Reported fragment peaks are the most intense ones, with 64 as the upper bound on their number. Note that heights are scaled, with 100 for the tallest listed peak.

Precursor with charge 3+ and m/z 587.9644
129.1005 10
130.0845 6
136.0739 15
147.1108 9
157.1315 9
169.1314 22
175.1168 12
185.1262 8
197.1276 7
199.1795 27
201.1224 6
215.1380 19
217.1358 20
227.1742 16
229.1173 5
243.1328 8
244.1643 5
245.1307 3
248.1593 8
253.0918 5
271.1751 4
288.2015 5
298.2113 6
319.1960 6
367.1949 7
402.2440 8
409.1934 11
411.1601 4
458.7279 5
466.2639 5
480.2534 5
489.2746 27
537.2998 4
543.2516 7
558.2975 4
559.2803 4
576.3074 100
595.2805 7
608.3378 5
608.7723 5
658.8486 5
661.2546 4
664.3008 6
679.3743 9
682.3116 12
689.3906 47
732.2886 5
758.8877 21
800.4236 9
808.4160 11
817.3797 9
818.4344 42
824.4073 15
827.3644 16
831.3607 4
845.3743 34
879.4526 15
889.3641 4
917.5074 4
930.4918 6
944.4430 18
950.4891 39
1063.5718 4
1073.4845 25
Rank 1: LASAHDSYVEISSNLR (0.99)
PTMs: none
Calculated monoisotopic mass: 1760.8693 Da
Cleavages seen: 12 of 15
Protein: Programmed cell death 6-interacting protein (pdcd6ip, A0A671U1Q6)
Residues: 655-670
Protein's organism: Sparus aurata
Neutral mass: 1760.871 Da
Residues the ladder does not order: L1-A2, S3-H5
Fragment matches:
| m/z | ion |
|---|---|
| 136.0739 | immonium Y |
| 157.1315 | a2 |
| 175.1168 | y1 |
| 185.1262 | b2 |
| 201.1224 | internal-IS |
| 215.1380 | internal-EI-CO |
| 229.1173 | internal-VE |
| 243.1328 | internal-EI |
| 244.1643 | a3 |
| 253.0918 | internal-HD |
| 271.1751 | y2-NH3 |
| 288.2015 | y2 |
| 402.2440 | y3 |
| 411.1601 | internal-SAHD |
| 480.2534 | b5 |
| 489.2746 | y4 |
| 558.2975 | y5-H2O |
| 559.2803 | y5-NH3 |
| 576.3074 | y5 |
| 595.2805 | b6 |
| 664.3008 | b7-H2O |
| 682.3116 | b7 |
| 689.3906 | y6 |
| 800.4236 | y7-H2O |
| 817.3797 | a8 |
| 818.4344 | y7 |
| 827.3644 | b8-H2O |
| 845.3743 | b8 |
| 917.5074 | y8 |
| 944.4430 | b9 |
| 1073.4845 | b10 |

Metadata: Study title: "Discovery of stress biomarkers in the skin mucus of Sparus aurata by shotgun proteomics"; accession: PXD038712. The sample is from Sparus aurata. Experimental condition: material: skin mucus; treatment: hypoxia. Peptides were produced with trypsin as the protease. The measurements were made on Q Exactive.